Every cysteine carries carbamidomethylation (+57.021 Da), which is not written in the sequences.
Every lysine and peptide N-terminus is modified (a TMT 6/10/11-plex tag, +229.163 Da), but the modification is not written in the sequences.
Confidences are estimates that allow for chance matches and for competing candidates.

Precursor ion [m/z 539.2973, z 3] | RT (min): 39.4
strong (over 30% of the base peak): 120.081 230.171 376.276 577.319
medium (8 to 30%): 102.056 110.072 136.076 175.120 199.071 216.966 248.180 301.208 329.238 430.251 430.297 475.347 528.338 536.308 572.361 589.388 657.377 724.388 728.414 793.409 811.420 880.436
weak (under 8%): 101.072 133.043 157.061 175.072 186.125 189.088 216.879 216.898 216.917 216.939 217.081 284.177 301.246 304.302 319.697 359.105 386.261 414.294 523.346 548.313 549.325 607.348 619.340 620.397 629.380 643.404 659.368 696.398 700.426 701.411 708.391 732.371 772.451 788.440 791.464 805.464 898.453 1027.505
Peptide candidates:
#1 AEFFSSENVK - 99%
Mods: only the fixed ones | Monoisotopic mass: 1614.8659 Da | Error: +2.6 ppm | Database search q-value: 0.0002 | From protein: C1GALT1-specific chaperone 1 (C1galt1c1, Q499P3) | Protein's organism: Rattus norvegicus | Measured neutral mass: 1614.870 Da | Residues whose order the peaks leave open: none
Peak assignments: y1 (376.28); imm(F) (120.08); b3 (577.32); cleaved tag (230.17); y3 (589.39); b4 (724.39); imm(E) (102.06); y2 (475.35); b5 (811.42); b2 (430.25); y3-NH3 (572.36); b6-H2O (880.44); b5-H2O (793.41); b1 (301.21); internal-SE-H2O (199.07); a3 (549.33); internal-SE (217.08); y4-NH3 (701.41); a4 (696.40); b6 (898.45); internal-SE-CO (189.09); y5 (805.46); y5-NH3 (788.44); y4-H2O (700.43); internal-SS (175.07); internal-SS-H2O (157.06)
Looks chimeric with: ALNEACESVIQTACK, 4+, precursor 538.78. Ions: b2 (414.29); b3 (528.34); y2 (536.31); y3 (607.35); b4 (657.38); y4 (708.39); b5 (728.41)

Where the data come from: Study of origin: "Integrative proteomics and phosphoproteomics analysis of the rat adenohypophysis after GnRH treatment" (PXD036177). Species sampled: Rattus norvegicus. Sample conditions: material: adenohypophysis; multiplexed conditions: negative control and GnRH (gonadorelin) treated. Peptides were produced with trypsin as the protease. Run on Q Exactive HF, fragmented with HCD.